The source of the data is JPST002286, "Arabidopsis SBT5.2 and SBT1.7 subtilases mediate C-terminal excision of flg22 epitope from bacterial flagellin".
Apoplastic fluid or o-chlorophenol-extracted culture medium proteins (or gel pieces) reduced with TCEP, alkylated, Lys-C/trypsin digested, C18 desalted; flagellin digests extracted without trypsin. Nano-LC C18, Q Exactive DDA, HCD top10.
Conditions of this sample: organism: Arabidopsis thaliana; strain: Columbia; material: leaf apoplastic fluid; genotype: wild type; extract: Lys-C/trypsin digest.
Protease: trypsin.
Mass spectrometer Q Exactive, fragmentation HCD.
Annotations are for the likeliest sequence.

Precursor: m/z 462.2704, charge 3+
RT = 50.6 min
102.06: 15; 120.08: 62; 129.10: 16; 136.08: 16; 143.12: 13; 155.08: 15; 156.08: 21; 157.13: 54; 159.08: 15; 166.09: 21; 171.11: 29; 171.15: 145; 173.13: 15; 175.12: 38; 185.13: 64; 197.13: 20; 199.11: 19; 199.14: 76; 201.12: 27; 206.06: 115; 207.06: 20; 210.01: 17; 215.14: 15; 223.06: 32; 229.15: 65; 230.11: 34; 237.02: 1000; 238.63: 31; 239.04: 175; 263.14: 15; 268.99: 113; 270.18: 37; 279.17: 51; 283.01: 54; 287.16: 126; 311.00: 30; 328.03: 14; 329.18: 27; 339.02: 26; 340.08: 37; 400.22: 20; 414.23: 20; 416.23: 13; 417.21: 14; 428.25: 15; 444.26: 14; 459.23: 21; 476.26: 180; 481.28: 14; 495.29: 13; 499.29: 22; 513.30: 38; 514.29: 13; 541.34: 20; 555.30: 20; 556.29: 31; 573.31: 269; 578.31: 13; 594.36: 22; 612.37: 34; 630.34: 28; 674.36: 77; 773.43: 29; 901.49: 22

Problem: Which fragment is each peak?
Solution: y5 at 573.31, y4 at 476.26, a2 at 171.15, y5^2+ at 287.16, y6 at 674.36, b2 at 199.14, F immonium at 120.08, y1 at 175.12, b3 at 270.18, b7 at 612.37, internal-TGA at 230.11, y5-NH3 at 556.29, y4^2+ at 238.63, y7 at 773.43, internal-TGAV at 329.18, y9 at 901.49, b7-H2O at 594.36, y4-NH3 at 459.23, b6 at 541.34

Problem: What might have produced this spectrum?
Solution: VVALTGAVTPPGFR
Chance of being right: 0.99

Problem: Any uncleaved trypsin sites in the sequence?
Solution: No missed sites.

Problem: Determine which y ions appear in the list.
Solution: y1, y4, y5, y6, y7 and y9.

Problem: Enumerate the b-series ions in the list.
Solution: b2, b3, b6 and b7.

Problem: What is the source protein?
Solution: NADPH-dependent alkenal/one oxidoreductase, chloroplastic (AOR, Q9ZUC1, Arabidopsis thaliana), residues 314 to 327; number of other genes with the same peptide: 3.